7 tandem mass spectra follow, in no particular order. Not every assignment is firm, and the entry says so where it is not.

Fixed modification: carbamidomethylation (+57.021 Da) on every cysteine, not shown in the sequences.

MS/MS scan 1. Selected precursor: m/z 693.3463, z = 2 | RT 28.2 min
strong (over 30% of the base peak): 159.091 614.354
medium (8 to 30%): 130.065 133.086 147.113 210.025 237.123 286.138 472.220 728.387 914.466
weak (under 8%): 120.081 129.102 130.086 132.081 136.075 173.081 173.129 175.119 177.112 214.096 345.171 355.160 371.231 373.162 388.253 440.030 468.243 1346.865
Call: GDIWWNPEQLK
ID confidence: 99%
Runners-up: -
Peaks accounted for:
129.10,y1-H2O
130.09,y1-NH3
147.11,y1
159.09,immonium W
286.14,b3
345.17,int(WW-CO)
355.16,int(PEQ)
371.23,y3-NH3
373.16,int(WW)
388.25,y3
468.24,int(PEQL)
472.22,b4
614.35,y5
728.39,y6
914.47,y7

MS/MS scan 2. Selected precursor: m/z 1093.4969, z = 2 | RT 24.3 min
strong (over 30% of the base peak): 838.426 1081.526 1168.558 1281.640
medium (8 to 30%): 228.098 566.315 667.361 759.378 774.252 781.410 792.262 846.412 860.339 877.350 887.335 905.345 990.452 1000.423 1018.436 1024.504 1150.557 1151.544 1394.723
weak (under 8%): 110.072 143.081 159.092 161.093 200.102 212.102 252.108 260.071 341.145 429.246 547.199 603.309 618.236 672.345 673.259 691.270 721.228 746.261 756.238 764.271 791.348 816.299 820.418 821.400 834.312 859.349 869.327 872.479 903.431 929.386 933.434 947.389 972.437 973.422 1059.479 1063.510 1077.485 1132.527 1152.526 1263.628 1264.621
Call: unknown

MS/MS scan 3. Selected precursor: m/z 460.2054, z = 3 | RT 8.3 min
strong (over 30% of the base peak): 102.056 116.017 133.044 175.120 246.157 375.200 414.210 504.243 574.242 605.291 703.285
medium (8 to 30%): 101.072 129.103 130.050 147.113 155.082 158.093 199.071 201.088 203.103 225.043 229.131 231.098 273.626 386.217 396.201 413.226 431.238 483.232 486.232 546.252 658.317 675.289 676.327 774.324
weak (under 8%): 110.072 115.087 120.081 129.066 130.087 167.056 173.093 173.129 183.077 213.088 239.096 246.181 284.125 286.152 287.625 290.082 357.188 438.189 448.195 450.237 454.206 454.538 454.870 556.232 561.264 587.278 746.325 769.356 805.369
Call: no reliable match

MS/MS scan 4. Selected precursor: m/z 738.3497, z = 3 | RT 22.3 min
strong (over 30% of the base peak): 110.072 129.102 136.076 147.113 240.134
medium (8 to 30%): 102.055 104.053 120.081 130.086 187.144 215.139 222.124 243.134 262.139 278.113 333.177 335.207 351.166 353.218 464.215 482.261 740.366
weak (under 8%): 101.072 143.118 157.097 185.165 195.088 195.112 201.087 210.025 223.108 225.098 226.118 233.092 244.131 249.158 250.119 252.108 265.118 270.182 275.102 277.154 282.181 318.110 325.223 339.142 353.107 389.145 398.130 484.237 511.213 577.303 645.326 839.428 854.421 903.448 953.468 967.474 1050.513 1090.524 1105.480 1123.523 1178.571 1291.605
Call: unknown

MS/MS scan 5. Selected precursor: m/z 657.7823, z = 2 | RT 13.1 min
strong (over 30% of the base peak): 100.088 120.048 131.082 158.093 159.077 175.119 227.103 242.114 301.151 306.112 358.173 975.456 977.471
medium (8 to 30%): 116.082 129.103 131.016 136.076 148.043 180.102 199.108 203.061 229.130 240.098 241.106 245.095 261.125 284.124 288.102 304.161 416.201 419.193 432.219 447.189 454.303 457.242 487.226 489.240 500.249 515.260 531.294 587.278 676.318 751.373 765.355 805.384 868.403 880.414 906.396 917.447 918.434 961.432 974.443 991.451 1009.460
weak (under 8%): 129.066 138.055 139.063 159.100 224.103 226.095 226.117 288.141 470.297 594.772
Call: no peptide assigned

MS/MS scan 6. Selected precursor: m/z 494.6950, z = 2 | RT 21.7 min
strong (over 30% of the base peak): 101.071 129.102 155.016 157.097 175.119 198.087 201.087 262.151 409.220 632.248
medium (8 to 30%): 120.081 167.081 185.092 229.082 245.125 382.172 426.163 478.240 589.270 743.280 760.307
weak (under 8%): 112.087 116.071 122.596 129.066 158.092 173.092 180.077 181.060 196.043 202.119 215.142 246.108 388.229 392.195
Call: not identified

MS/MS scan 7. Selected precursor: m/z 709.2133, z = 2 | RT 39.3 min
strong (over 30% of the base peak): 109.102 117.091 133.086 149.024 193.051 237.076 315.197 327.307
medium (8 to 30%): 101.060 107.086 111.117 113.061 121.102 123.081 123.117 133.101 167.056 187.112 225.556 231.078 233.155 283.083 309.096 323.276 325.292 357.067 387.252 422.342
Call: no reliable match

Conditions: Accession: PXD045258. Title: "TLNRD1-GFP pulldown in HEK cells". organism=Homo sapiens. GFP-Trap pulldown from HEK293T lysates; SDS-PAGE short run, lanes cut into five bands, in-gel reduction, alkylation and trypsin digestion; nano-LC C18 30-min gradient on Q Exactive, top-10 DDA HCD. The sample: strain: HEK293T; material: cell lysate; genotype: transient expression of GFP; treatment: GFP bait (control); medium: DMEM with 10% fetal bovine serum; extract: GFP-Trap pulldown. enzyme=trypsin. The peptide ions were fragmented by HCD; the mass spectrometer was Orbitrap Fusion Lumos.